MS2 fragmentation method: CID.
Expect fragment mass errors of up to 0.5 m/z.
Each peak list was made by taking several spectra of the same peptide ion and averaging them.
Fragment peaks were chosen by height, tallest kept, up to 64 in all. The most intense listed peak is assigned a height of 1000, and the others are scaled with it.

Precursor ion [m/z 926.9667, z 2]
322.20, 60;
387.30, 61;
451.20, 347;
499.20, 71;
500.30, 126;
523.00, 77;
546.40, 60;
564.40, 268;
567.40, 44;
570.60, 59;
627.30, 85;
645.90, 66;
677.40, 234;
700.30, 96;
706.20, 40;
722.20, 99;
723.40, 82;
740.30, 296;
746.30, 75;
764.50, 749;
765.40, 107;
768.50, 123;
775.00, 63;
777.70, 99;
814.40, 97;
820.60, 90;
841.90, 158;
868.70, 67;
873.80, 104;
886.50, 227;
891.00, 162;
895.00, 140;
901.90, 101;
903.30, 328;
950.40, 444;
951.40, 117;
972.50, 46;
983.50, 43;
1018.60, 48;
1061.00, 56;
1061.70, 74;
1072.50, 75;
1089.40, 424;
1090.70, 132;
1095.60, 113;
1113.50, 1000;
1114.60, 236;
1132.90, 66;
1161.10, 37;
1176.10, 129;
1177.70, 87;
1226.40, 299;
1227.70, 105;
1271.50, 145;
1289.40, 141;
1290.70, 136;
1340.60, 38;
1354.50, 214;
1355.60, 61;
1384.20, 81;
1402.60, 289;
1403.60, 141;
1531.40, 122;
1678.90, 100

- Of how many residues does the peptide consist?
  15 amino acid residues.

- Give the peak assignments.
  322.20 is y2 | 451.20 is y3 | 564.40 is y4 | 677.40 is y5 | 764.50 is y6 | 950.40 is y7 | 1113.50 is y8 | 1226.40 is y9 | 1354.50 is y10 | 777.70 is y12 2+ | 841.90 is y13 2+ | 499.20 is b5 | 627.30 is b6 | 740.30 is b7 | 903.30 is b8 | 1089.40 is b9 | 1289.40 is b11 | 1402.60 is b12 | 1678.90 is b14 | 746.30 is y6-H2O | 768.50 is y12-H2O 2+ | 722.20 is b7-H2O | 1072.50 is b9-NH3 | 1271.50 is b11-H2O | 765.40 is y6 isotope | 951.40 is y7 isotope | 1114.60 is y8 isotope | 1355.60 is y10 isotope | 1403.60 is b12 isotope

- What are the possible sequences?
  AVEQAQIYWSLLEM[+15.9949]R, 99%

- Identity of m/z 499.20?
  m/z 499.20 is labelled b5, which refers to the first 5 residues (AVEQA), charge 1+.

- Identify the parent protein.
  Protein PBDC1 homolog (SPBC3E7.07c, O59727), residues 25 to 39.